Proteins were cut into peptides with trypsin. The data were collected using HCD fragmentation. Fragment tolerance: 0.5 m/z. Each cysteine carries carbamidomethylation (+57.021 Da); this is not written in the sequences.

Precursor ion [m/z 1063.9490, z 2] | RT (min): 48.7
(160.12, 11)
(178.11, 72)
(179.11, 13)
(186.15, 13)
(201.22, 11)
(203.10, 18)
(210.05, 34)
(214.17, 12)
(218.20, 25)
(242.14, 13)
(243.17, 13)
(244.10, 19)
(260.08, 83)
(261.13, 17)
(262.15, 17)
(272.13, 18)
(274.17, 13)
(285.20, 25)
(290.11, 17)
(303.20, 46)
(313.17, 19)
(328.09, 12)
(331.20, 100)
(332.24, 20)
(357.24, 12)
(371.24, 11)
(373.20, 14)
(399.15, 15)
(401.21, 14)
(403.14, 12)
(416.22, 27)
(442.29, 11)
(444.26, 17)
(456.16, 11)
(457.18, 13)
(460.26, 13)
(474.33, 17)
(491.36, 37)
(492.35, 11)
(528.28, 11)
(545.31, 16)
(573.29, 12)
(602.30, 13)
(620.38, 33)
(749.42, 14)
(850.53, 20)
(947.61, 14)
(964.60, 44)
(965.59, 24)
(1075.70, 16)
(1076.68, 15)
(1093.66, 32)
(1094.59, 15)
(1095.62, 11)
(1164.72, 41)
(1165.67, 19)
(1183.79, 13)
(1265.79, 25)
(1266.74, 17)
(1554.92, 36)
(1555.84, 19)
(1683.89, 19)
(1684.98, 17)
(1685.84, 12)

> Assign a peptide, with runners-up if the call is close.
SDGAIECETAENTEECIAK
Probability correct: 99%
Next best: none close

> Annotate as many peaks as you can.
331.20: b4 or y3, 260.08: b3, 303.20: a4, 964.60: y8, 1164.72: y10, 491.36: y4, 1554.92: y13, 620.38: y5, 1093.66: y9, 416.22: a5, 1265.79: y11, 218.20: y2, 965.59: y8 13C, 850.53: y7, 1683.89: y14, 1555.84: y13 13C, 1165.67: y10 13C, 313.17: b4-H2O, 203.10: b2, 474.33: y4-NH3, 1266.74: y11 13C, 444.26: b5, 1684.98: y14 13C, 545.31: a6, 1094.59: y9 13C, 749.42: y6, 947.61: y8-NH3, 242.14: b3-H2O, 602.30: y5-H2O, 573.29: b6, 201.22: y2-NH3, 492.35: y4 13C

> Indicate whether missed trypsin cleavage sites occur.
Zero missed sites.

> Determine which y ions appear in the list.
y2, y4, y5, y6, y7, y8, y9, y10, y11, y13 and y14.